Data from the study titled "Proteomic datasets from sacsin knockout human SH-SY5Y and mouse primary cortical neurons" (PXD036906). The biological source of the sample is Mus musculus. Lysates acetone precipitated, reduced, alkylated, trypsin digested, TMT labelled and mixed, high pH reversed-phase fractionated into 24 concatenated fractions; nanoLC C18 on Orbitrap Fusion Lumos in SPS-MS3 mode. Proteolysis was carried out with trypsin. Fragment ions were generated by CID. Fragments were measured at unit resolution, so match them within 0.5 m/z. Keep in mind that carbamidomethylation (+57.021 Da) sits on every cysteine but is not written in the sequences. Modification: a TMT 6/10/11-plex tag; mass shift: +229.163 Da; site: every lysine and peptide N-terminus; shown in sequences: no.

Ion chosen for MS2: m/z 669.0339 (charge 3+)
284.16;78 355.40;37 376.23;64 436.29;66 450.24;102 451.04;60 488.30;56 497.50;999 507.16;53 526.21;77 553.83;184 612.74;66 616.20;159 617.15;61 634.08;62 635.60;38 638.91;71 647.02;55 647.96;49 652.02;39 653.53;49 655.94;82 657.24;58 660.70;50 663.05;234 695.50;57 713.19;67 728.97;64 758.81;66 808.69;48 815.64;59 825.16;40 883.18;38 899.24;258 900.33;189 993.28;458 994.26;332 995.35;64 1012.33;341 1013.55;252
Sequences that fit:
  AWEPWLPADALHTLR [confident, 99%]
Molecular formula: C92[13C]4H142N23[15N]O23
Theoretical neutral mass: 2004.0784 Da
Error: +0.7 ppm
Matched intensity: 70%
Bonds covered: 7 of 14
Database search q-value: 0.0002
Source protein: Sphingomyelin phosphodiesterase (Smpd1, Q04519)
Residues: 346-360
Protein's organism: Mus musculus
Fragment ions:
450.24  b5^2
497.50  y9^2
526.21  y4
553.83  y10^2
616.20  b3
617.15  b3 iso1
663.05  parent-H2O^3
695.50  y12^2
713.19  b4
808.69  b12^2
825.16  y7
899.24  b5
900.33  b5 iso1
993.28  y9
994.26  y9 iso1
1012.33  b6